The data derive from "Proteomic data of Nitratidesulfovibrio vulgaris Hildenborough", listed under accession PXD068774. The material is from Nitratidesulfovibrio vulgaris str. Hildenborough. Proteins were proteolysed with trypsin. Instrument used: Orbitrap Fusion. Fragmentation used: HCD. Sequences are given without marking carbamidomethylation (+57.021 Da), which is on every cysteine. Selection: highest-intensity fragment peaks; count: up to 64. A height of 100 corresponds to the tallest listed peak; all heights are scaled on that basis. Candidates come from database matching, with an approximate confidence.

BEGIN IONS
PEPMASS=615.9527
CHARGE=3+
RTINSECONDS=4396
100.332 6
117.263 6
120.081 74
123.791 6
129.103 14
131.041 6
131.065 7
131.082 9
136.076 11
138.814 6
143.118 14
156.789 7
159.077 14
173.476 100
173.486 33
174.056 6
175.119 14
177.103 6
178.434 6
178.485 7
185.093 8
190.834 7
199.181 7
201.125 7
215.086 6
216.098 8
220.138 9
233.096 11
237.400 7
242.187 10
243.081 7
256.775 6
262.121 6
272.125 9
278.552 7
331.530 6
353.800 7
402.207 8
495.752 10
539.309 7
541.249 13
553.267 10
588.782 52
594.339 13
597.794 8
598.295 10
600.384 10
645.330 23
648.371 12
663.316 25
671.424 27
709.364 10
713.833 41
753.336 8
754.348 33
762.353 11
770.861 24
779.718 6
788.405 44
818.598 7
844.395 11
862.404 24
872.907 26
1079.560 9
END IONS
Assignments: imm. F at 120.08; y9-H2O²⁺ at 588.78; y11²⁺ at 713.83; y14²⁺ at 872.91; y10²⁺ at 663.32; y12²⁺ at 770.86; b2 at 159.08; y1 at 175.12; y8²⁺ at 541.25; y13²⁺ at 844.40; imm. Y at 136.08; y12-NH3²⁺ at 762.35; y9²⁺ M+1 at 598.30; a2 at 131.08; y9²⁺ at 597.79; y6²⁺ at 402.21
Rank 1: TGFNTMIYDEDEVRR
Reliability: 99%
Mods: none
Calculated monoisotopic mass: 1844.8363 Da
Error: -0.0 ppm
Explained intensity: 37%
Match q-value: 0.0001
Protein: 3-isopropylmalate dehydrogenase (leuB, Q726X1)
Species: Nitratidesulfovibrio vulgaris
Observed mass: 1844.836 Da